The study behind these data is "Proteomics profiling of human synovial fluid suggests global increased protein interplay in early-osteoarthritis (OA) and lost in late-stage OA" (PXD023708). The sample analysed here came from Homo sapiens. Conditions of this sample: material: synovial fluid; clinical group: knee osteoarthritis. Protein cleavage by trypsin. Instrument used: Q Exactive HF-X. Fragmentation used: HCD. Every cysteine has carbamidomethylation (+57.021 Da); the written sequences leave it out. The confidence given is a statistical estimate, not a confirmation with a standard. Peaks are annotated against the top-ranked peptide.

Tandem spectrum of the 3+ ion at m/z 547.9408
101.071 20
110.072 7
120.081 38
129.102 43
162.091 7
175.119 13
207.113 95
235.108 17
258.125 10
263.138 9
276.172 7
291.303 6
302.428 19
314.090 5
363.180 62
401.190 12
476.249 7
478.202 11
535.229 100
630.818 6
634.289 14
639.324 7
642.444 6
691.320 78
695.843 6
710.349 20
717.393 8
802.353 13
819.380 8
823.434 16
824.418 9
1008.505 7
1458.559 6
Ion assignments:
m/z 101.071: Q immonium
m/z 120.081: F immonium
m/z 175.119: y1+
m/z 207.113: a2+
m/z 235.108: b2+
m/z 276.172: int FK
m/z 363.180: y3+
m/z 401.190: y8-H2O++
m/z 476.249: b8++
m/z 478.202: y4+
m/z 535.229: y5+
m/z 630.818: y12++
m/z 634.289: y6+
m/z 639.324: b5+
m/z 691.320: y7+
m/z 695.843: y13-NH3++
m/z 710.349: b6+
m/z 802.353: y8-NH3+
m/z 819.380: y8+
m/z 823.434: b7+
m/z 1008.505: b9+
Hits:
- SFFKEALQGVGDMGR (confidence 99%)
Calculated monoisotopic mass: 1640.7981 Da | Error: +1.5 ppm | Backbone bonds with an ion: 11 of 14 | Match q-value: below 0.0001 | Protein match: Serum amyloid A-4 protein (SAA4, P35542)